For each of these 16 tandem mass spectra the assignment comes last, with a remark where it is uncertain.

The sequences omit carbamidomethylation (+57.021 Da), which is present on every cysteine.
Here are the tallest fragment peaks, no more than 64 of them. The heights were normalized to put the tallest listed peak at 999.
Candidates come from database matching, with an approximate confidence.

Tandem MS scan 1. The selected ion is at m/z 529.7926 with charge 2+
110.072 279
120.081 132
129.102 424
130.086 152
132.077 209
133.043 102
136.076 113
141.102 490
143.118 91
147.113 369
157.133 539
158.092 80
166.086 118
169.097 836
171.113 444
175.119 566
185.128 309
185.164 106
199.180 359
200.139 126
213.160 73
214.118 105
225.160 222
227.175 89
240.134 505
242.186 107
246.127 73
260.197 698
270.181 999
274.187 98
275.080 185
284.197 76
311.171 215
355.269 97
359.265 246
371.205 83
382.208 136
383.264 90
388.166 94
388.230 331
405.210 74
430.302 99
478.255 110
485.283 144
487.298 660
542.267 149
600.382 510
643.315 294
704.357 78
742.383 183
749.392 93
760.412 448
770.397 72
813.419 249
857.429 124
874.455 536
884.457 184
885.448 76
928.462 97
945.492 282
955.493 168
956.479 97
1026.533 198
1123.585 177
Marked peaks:
133.043 Imm-C(cam)
157.133 a2
158.092 y1-NH3
175.119 y1
185.128 b2
274.187 y2
371.205 y3-NH3
388.166 int(NCL)
388.230 y3
487.298 y4
600.382 y5
760.412 y6
857.429 y7-NH3
874.455 y7
884.457 b8
928.462 y8-NH3
945.492 y8
Likeliest peptide: LANCLVNVR
Assignment confidence: near certain
Mods: only the fixed ones | Calculated monoisotopic mass: 1057.5702 Da | Error: +0.4 ppm | Precursor neutral mass: 1057.571 Da | Order not fixed by the main ion series: none

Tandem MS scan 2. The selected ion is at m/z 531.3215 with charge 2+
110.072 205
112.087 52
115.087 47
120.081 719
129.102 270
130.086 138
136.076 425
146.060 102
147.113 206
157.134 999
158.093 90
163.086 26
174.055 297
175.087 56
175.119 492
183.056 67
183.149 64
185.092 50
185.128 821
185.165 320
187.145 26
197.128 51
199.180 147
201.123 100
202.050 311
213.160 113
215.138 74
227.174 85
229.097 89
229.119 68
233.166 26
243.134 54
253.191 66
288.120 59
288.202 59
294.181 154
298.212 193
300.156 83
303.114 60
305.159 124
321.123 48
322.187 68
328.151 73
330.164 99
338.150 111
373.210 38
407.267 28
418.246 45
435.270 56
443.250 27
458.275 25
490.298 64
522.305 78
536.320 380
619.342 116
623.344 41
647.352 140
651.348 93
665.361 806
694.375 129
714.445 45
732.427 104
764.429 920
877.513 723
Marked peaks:
112.087 Imm-R-NH3
136.076 Imm-Y
157.134 a2
158.093 y1-NH3
175.119 y1
185.128 b2
199.180 int(II-CO)
215.138 int(IE-CO)
227.174 int(II)
243.134 int(IE)
288.202 y2
298.212 b3
522.305 y4
651.348 y5
764.429 y6
877.513 y7
Likeliest peptide: IAIIEAYLR
Assignment confidence: very likely
Mods: none | Calculated monoisotopic mass: 1060.6281 Da | Error: +0.3 ppm | Precursor neutral mass: 1060.628 Da | Order not fixed by the main ion series: I1-A2, A6-Y7

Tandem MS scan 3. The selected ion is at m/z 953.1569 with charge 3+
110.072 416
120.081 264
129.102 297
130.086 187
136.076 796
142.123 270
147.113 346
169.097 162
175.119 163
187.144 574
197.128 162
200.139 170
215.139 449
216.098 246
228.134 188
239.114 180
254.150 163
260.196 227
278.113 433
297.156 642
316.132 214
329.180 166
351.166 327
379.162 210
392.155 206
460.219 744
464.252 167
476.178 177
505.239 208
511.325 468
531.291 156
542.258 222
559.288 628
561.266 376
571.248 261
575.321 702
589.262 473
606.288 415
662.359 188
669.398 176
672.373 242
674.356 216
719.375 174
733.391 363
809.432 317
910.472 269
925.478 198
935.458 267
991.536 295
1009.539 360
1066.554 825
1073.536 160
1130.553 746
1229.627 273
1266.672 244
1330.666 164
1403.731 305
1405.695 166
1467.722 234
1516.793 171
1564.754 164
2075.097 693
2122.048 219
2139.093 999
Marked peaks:
110.072 Imm-H
129.102 y1-H2O
130.086 y1-NH3
136.076 Imm-Y
147.113 y1
169.097 int(PA)
187.144 a2
197.128 b2-H2O
200.139 int(NL-CO)
215.139 b2
216.098 int(TGG)
228.134 int(NL)
239.114 int(HT)
254.150 b3-H2O
260.196 y2
278.113 int(YN)
297.156 int(PAQ)
316.132 int(PAM[Oxidation])
329.180 b4
379.162 int(TGGY)
392.155 int(GGYN)
460.219 int(PAQY)
511.325 y5-CH4SO
559.288 int(PAQYV)
575.321 y5
589.262 b6-NH3
606.288 b6
662.359 y6
669.398 y7-CH4SO
672.373 int(PAQYVI)
719.375 b7
733.391 y7
1066.554 y11-CH4SO
1073.536 y10
1130.553 y11
1229.627 y12
1266.672 y13-CH4SO
1330.666 y13
1403.731 y14-CH4SO
1467.722 y14
2075.097 y20-CH4SO
2122.048 y20-NH3
2139.093 y20
Likeliest peptide: ITGGYNLPAQYVIHTVGPQDASPAM[Oxidation]LK
Assignment confidence: near certain
Mods: oxidation on M25 | Calculated monoisotopic mass: 2856.4480 Da | Error: +0.3 ppm | Precursor neutral mass: 2856.449 Da | Order not fixed by the main ion series: I1-T2, Y5-N6, P8-I13, P18-D20, P23-M25

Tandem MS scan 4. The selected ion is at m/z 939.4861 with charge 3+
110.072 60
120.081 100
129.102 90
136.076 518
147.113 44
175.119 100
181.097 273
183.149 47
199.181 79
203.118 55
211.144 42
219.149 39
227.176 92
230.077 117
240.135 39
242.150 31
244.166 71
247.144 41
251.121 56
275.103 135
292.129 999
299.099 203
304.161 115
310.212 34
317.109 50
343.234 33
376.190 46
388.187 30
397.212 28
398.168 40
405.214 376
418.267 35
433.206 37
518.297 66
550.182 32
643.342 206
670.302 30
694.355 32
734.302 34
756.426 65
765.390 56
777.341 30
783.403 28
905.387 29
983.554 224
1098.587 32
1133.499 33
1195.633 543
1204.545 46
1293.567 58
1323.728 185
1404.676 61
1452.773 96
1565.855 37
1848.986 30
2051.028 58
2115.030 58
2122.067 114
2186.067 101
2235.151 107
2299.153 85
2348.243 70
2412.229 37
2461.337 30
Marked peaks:
136.076 Imm-Y
175.119 y1
183.149 int(LP-CO)
199.181 int(II-CO)
211.144 int(LP)
227.176 int(II)
230.077 int(DGG)
242.150 int(QI)
275.103 b2-NH3
292.129 b2
304.161 y2
388.187 b3-NH3
405.214 b3
433.206 y3
518.297 b4
643.342 y5
756.426 y6
983.554 y9
1098.587 y10
1195.633 y11
1323.728 y12
1452.773 y13
1565.855 y14
2051.028 y19-CH4SO
2115.030 y19
2122.067 y20-CH4SO
2186.067 y20
2235.151 y21-CH4SO
2299.153 y21
2348.243 y22-CH4SO
2412.229 y22
Likeliest peptide: YQIIIASDEM[Oxidation]ALEKPDGGILPIEER
Assignment confidence: near certain
Mods: oxidation on M10 | Calculated monoisotopic mass: 2815.4314 Da | Error: +1.8 ppm | Precursor neutral mass: 2815.436 Da | Order not fixed by the main ion series: Y1-Q2, S7-A11, G17-I19, P21-I22

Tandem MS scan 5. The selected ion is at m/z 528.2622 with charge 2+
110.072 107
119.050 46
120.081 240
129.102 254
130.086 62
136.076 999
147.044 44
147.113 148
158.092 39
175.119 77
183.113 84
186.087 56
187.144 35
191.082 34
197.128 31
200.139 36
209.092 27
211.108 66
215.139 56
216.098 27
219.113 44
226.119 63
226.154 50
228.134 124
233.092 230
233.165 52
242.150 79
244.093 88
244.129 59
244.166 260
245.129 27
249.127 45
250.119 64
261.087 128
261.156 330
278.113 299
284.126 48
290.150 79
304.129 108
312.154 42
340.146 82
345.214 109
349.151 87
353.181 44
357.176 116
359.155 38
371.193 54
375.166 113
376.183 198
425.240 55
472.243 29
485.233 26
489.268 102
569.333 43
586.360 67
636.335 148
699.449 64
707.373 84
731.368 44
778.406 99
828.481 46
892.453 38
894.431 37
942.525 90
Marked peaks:
120.081 Imm-F
129.102 y1-H2O
130.086 y1-NH3
136.076 Imm-Y
147.113 y1
244.129 y3-NH3
261.156 y3
290.150 b3
359.155 y4-NH3
376.183 y4
472.243 y5-NH3
489.268 y5
Likeliest peptide: AAFYNLDGGK
Assignment confidence: likely
Precursor neutral mass: 1054.510 Da

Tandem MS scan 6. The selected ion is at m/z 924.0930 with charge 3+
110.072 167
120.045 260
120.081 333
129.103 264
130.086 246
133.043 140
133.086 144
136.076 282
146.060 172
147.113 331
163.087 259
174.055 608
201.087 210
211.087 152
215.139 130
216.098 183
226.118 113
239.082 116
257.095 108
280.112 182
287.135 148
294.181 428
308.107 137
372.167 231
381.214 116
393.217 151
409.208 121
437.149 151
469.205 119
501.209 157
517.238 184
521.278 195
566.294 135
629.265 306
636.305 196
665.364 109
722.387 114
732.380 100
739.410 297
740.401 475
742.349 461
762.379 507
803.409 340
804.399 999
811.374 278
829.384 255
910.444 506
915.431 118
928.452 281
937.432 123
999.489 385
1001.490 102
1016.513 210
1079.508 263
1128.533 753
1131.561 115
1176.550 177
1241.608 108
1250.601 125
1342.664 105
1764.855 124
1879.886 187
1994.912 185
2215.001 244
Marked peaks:
110.072 Imm-H
120.081 Imm-F
129.103 y1-H2O
130.086 y1-NH3
136.076 Imm-Y
147.113 y1
372.167 b3
393.217 y3
501.209 b4
521.278 y4
Likeliest peptide: AYHEGM[Oxidation]SVSEITAELFEPQNQM[Oxidation]VK
Assignment confidence: toss-up
Precursor neutral mass: 2769.257 Da

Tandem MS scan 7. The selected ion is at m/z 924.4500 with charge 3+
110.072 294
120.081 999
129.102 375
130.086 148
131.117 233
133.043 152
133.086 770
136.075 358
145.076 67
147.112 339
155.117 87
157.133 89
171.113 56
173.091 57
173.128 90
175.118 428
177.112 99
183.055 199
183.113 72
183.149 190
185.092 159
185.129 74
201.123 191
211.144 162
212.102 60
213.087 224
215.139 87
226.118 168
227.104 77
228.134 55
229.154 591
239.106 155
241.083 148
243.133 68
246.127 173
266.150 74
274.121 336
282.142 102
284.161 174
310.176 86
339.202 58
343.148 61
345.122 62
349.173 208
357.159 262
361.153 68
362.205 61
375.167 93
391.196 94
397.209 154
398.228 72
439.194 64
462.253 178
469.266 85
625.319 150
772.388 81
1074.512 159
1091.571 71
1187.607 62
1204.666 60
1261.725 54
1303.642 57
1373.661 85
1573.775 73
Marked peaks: none
Likeliest peptide: unknown
Precursor neutral mass: 2770.328 Da

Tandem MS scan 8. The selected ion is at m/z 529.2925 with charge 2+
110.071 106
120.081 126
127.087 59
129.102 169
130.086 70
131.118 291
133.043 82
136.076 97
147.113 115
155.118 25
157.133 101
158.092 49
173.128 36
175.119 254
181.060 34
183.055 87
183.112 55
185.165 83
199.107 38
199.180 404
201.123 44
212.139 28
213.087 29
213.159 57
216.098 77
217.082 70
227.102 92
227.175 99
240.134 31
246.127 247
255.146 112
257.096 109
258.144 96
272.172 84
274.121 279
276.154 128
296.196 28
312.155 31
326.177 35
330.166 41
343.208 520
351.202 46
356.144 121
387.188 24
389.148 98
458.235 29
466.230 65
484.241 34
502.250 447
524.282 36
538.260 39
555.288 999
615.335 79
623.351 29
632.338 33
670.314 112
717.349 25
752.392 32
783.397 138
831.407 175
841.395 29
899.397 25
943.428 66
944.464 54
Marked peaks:
129.102 y1-H2O
130.086 y1-NH3
147.113 y1
199.180 a2
227.175 b2
258.144 y2-H2O
276.154 y2
296.196 b3-H2O
312.155 int(LSE-H2O)
330.166 int(LSE)
356.144 int(PEE)
387.188 y3-H2O
484.241 y4-H2O
502.250 y4
615.335 y5
831.407 y7
Likeliest peptide: ILSELPEEK
Assignment confidence: very likely
Mods: none | Calculated monoisotopic mass: 1056.5703 Da | Error: +0.1 ppm | Precursor neutral mass: 1056.570 Da | Order not fixed by the main ion series: S3-E4, P6-E7

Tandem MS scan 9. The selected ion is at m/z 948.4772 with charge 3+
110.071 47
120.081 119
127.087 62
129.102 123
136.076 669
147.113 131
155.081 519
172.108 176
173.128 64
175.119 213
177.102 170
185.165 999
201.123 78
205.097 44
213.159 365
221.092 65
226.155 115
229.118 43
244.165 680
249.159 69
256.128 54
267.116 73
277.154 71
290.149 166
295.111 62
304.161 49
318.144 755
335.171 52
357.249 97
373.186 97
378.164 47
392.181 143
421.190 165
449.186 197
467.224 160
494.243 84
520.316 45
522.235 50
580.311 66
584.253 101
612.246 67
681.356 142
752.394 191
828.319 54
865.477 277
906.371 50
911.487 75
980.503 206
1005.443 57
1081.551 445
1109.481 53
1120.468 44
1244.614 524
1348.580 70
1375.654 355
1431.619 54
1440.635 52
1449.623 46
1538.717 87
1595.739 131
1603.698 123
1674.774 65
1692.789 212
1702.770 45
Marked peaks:
110.071 Imm-H
120.081 Imm-F
129.102 y1-H2O
136.076 Imm-Y
147.113 y1
185.165 a2
213.159 b2
226.155 y2-H2O
244.165 y2
357.249 y3
378.164 int(VYD)
392.181 int(YDI)
520.316 y4
911.487 y7
Likeliest peptide: VIYGSADGFHAVDLDTATVYDIYIPK
Assignment confidence: toss-up
Precursor neutral mass: 2842.410 Da

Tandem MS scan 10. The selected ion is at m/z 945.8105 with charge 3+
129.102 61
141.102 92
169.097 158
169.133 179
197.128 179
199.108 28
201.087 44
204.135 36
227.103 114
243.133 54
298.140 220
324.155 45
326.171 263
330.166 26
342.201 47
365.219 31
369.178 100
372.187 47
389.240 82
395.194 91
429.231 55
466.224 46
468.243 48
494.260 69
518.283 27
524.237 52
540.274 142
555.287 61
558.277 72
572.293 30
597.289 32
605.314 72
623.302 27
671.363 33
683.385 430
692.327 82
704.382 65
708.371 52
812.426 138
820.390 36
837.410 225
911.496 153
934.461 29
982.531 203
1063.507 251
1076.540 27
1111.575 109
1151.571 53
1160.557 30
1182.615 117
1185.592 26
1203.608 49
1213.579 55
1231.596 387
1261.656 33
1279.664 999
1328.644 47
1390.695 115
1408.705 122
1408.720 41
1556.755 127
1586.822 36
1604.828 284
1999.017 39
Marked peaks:
129.102 y1-H2O
141.102 int(PA-CO)
169.097 int(PA)
169.133 int(PV-CO)
197.128 int(PV)
199.108 int(EP-CO)
201.087 int(AE)
204.135 y2
227.103 int(EP)
298.140 int(EPA)
324.155 int(PEP)
326.171 int(PVE)
365.219 int(PAPV)
369.178 int(APAE)
372.187 b3
395.194 int(EPAP)
468.243 int(PAEAV)
494.260 int(PAPVE)
524.237 int(PAEPE)
540.274 b5
597.289 int(PAEAVE)
623.302 int(PVEPAE)
683.385 y6
708.371 b7
812.426 y7
820.390 b8-NH3
837.410 b8
911.496 y8
934.461 b9
982.531 y9
1063.507 b10
1111.575 y10
1160.557 b11
1182.615 y11
1203.608 b23²⁺
1213.579 b12-H2O
1231.596 b12
1261.656 y12-H2O
1279.664 y12
1328.644 b13
1390.695 y13-H2O
1408.705 y13
1556.755 b15
1586.822 y15-H2O
1604.828 y15
1999.017 y19
Likeliest peptide: KNEPAPAEPEPAPVEPAEAVEPRPEGK
Assignment confidence: near certain
Mods: none | Calculated monoisotopic mass: 2834.4087 Da | Error: +0.4 ppm | Precursor neutral mass: 2834.410 Da | Order not fixed by the main ion series: K1-E3, P4-A5, P6-A7, P22-R23, P24-E25, G26-K27

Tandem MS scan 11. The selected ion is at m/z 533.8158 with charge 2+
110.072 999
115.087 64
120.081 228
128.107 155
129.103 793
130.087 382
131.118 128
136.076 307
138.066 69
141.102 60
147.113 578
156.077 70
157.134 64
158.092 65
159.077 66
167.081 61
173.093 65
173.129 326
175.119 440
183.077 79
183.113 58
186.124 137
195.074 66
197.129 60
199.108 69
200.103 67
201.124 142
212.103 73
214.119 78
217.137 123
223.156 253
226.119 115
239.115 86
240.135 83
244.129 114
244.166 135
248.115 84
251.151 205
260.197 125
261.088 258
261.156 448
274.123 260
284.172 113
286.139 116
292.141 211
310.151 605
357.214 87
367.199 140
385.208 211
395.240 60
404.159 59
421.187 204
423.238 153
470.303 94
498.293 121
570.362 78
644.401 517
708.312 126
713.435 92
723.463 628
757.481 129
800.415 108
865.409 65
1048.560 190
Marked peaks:
110.072 Imm-H
129.103 y1-H2O
130.087 y1-NH3
147.113 y1
173.093 b2
260.197 y2
286.139 int(PTS)
292.141 b3-H2O
310.151 b3
385.208 int(PTSV)
395.240 a4
423.238 b4
498.293 y9²⁺
644.401 y6
757.481 y7
Likeliest peptide: ATHIPTSVIK
Assignment confidence: very likely
Mods: none | Calculated monoisotopic mass: 1065.6182 Da | Error: -1.1 ppm | Precursor neutral mass: 1065.617 Da | Order not fixed by the main ion series: P5-V8

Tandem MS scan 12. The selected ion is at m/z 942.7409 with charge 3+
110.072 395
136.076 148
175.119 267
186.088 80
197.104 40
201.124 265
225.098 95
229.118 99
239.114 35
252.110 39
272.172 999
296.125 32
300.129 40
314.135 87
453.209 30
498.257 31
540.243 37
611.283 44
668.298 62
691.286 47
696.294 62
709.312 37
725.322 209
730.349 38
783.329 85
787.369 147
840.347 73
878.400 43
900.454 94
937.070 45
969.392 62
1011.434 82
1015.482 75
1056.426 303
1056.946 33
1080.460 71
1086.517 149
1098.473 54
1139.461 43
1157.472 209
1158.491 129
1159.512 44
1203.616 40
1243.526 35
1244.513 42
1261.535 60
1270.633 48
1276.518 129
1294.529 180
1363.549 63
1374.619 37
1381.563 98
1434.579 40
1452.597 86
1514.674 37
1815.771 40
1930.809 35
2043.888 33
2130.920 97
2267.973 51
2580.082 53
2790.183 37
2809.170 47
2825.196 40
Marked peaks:
110.072 Imm-H
136.076 Imm-Y
175.119 y1
186.088 int(NA)
197.104 int(HS-CO)
201.124 a2
225.098 int(HS)
229.118 b2
239.114 int(HT)
252.110 int(NH)
453.209 y3
540.243 y4
611.283 y5
668.298 a6
691.286 y12²⁺
696.294 b6
725.322 y6
783.329 b7
840.347 y7
878.400 b8-H2O
937.070 precursor-NH3³⁺
969.392 y8
1011.434 b9
1056.426 y9
1080.460 b10-H2O
1098.473 b10
1139.461 y10-H2O
1157.472 y10
1243.526 b11-H2O
1244.513 b11-NH3
1261.535 b11
1276.518 y11-H2O
1294.529 y11
1363.549 y12-H2O
1374.619 b12
1381.563 y12
1434.579 y13-H2O
1452.597 y13
1514.674 b14-H2O
1815.771 y16
1930.809 y17
2043.888 y18
2130.920 y19
2267.973 y20
2580.082 y23-H2O
Likeliest peptide: DITDNHSLDSYLASHTSEDNASYDR
Assignment confidence: near certain
Mods: none | Calculated monoisotopic mass: 2825.2012 Da | Error: -0.1 ppm | Precursor neutral mass: 2825.201 Da | Order not fixed by the main ion series: D1-I2, T3-N5, Y23-D24

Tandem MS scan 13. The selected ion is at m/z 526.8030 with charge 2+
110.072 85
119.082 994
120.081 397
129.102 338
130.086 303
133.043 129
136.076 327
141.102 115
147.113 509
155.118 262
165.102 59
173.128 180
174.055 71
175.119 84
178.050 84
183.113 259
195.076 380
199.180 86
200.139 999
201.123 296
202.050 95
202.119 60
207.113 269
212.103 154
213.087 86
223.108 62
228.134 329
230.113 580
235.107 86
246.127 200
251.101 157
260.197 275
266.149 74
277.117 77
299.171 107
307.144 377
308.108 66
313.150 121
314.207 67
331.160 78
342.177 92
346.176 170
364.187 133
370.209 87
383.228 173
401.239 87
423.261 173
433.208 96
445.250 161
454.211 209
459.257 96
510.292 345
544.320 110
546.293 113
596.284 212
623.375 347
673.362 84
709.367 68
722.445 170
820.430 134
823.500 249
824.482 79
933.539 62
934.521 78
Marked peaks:
129.102 y1-H2O
130.086 y1-NH3
136.076 Imm-Y
147.113 y1
202.119 a2
212.103 b2-H2O
213.087 b2-NH3
230.113 b2
260.197 y2
313.150 b3-H2O
314.207 int(TVL)
331.160 b3
346.176 int(LSY-H2O)
364.187 int(LSY)
401.239 int(TVLS)
423.261 y3
510.292 y4
623.375 y5
722.445 y6
933.539 y8-H2O
934.521 y8-NH3
Likeliest peptide: TQTVLSYIK
Assignment confidence: near certain
Mods: none | Calculated monoisotopic mass: 1051.5914 Da | Error: +0.1 ppm | Precursor neutral mass: 1051.591 Da | Order not fixed by the main ion series: T1-Q2

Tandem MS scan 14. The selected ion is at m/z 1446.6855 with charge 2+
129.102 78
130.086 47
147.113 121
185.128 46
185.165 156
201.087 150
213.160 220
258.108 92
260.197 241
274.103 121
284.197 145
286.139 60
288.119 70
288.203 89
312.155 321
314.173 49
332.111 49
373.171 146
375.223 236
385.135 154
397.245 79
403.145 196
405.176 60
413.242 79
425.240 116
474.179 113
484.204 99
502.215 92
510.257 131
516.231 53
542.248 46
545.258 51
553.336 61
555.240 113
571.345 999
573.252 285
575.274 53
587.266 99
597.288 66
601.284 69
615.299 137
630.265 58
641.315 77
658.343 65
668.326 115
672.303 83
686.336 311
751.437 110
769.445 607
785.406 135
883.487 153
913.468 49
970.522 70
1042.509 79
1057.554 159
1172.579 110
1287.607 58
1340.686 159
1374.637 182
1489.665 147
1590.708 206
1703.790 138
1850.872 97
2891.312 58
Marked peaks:
129.102 y1-H2O
130.086 y1-NH3
147.113 y1
185.128 int(IA)
185.165 a2
201.087 int(AE)
213.160 b2
258.108 int(QE)
260.197 y2
274.103 int(SDA)
284.197 b3
286.139 int(DAV)
288.119 int(AES)
312.155 int(PVD)
314.173 int(IAE)
332.111 int(ESD)
373.171 int(SDAV)
375.223 y3
403.145 int(AESD)
405.176 int(QEF)
413.242 b4
425.240 int(PVDL)
510.257 int(PTPVD)
553.336 y5-H2O
571.345 y5
597.288 b6-H2O
615.299 b6
658.343 a7
668.326 b7-H2O
686.336 b7
751.437 y7-H2O
769.445 y7
785.406 b8
883.487 y8
913.468 b9
970.522 y9
1042.509 b10
1057.554 y10
1172.579 y11
1287.607 y12
1374.637 y13
1489.665 y14
1590.708 y15
1703.790 y16
1850.872 y17
Likeliest peptide: VIAESDAVQEFLTDSDDSSNPTPVDLK
Assignment confidence: near certain
Mods: none | Calculated monoisotopic mass: 2891.3560 Da | Error: +0.2 ppm | Precursor neutral mass: 2891.356 Da | Order not fixed by the main ion series: V1-I2, S5-D6, P21-T22, P23-V24

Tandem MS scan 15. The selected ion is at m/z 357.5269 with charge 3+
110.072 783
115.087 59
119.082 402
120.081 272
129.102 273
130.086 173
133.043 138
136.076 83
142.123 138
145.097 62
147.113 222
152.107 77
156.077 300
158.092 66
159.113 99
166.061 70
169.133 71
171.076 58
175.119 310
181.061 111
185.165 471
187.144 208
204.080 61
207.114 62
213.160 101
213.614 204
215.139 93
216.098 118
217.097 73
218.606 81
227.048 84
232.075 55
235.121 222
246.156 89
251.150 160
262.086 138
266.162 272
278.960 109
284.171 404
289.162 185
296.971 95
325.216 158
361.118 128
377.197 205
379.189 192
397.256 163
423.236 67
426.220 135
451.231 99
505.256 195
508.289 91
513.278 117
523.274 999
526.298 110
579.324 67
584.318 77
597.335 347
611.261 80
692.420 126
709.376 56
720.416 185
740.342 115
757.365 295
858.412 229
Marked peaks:
110.072 Imm-H
129.102 y1-H2O
130.086 y1-NH3
133.043 Imm-C(cam)
147.113 y1
185.165 a2
213.160 b2
266.162 y2-H2O
284.171 y2
361.118 int(CAE)
379.189 y6²⁺
397.256 y3
451.231 int(AELH)
508.289 y4-H2O
526.298 y4
579.324 y5-H2O
597.335 y5
740.342 y6-NH3
757.365 y6
858.412 y7
Likeliest peptide: VLTCAELHK
Assignment confidence: near certain
Mods: only the fixed ones | Calculated monoisotopic mass: 1069.5590 Da | Error: -0.1 ppm | Precursor neutral mass: 1069.559 Da | Order not fixed by the main ion series: V1-L2

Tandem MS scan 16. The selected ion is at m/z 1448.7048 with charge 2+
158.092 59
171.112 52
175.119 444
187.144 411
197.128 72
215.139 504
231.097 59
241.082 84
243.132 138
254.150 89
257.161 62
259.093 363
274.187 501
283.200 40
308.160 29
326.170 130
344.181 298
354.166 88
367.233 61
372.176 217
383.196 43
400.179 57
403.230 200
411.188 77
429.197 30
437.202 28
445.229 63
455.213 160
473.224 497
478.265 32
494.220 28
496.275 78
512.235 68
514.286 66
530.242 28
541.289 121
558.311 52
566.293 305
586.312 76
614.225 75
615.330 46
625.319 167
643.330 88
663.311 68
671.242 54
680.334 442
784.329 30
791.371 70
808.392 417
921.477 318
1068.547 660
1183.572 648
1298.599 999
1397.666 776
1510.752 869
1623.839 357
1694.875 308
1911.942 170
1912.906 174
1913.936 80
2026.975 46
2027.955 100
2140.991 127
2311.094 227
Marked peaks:
158.092 y1-NH3
171.112 int(IG)
175.119 y1
187.144 a2
197.128 b2-H2O
215.139 b2
231.097 int(EE-CO)
241.082 int(EE-H2O)
243.132 int(LE)
257.161 y2-NH3
259.093 int(EE)
274.187 y2
326.170 b3-H2O
344.181 b3
354.166 int(LEE-H2O)
372.176 int(LEE)
403.230 y3
429.197 int(EEIG)
445.229 a4
455.213 b4-H2O
473.224 b4
558.311 a5
566.293 y4
586.312 b5
615.330 a6
625.319 b6-H2O
643.330 b6
663.311 y5-NH3
680.334 y5
791.371 y6-NH3
808.392 y6
921.477 y7
1068.547 y8
1183.572 y9
1298.599 y10
1397.666 y11
1510.752 y12
1623.839 y13
1694.875 y14
1911.942 y16
2140.991 y18
2311.094 y20
Likeliest peptide: TLEEIGLNDGCALLVDDFLQNYEVR
Assignment confidence: near certain
Mods: only the fixed ones | Calculated monoisotopic mass: 2895.3960 Da | Error: -0.3 ppm | Precursor neutral mass: 2895.395 Da | Order not fixed by the main ion series: T1-L2, N8-D9, G10-C11

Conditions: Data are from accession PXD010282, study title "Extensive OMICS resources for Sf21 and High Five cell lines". Species in the dataset: Spodoptera frugiperda and Trichoplusia ni. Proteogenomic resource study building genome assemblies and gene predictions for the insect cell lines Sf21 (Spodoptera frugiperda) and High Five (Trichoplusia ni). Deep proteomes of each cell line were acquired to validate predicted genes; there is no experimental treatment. Digestion was done with trypsin. Note that fragments of known charge are reported as if singly charged.